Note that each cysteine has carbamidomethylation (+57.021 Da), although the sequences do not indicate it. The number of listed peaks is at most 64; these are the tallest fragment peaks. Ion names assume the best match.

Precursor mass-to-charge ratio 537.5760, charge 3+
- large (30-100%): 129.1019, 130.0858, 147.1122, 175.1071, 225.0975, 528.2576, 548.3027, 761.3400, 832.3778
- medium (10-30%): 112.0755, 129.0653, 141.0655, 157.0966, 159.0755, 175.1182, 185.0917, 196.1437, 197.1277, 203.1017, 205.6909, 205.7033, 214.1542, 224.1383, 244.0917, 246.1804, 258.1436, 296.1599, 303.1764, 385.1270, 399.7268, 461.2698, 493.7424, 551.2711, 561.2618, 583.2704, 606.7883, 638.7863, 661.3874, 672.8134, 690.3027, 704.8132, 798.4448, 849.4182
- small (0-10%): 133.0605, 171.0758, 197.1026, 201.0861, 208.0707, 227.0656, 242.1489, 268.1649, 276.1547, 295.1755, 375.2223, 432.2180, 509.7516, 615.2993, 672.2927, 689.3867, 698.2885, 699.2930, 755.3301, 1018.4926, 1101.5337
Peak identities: {"y1": 147.11, "y2": 246.18, "y4": 461.27, "y5": 548.30, "y6": 661.39, "y7": 798.44, "y7++": 399.73, "y9": 1018.49, "y9++": 509.75, "y10++": 583.27, "y12++": 704.81, "y13++": 755.33, "b2": 203.10, "y1-H2O": 129.10, "y1-NH3": 130.09, "y10-CH4SO": 1101.53, "y10-CH4SO++": 551.27, "y11-NH3++": 638.79, "y12-CH4SO++": 672.81, "b2-H2O": 185.09, "a2": 175.11}
First choice: TTDQM(ox)GM(diox)HISSQVK, fairly high, 90%
Chemical formula: C63H107N19O26S2 | Calculated mass: 1609.7076 Da | Share of listed intensity explained: 41% | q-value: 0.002 | From protein: Titin (Ttn, A2ASS6) | Position in protein: 780-793 | Residues whose order the peaks leave open: D3-Q4, G6-M7, S11-Q12

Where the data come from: The origin of the sample is Mus musculus. Recorded for this sample: treatment: anti-MCCA antibody pull-down. Peptides were generated by digestion with trypsin. Run on Q Exactive, fragmented with HCD.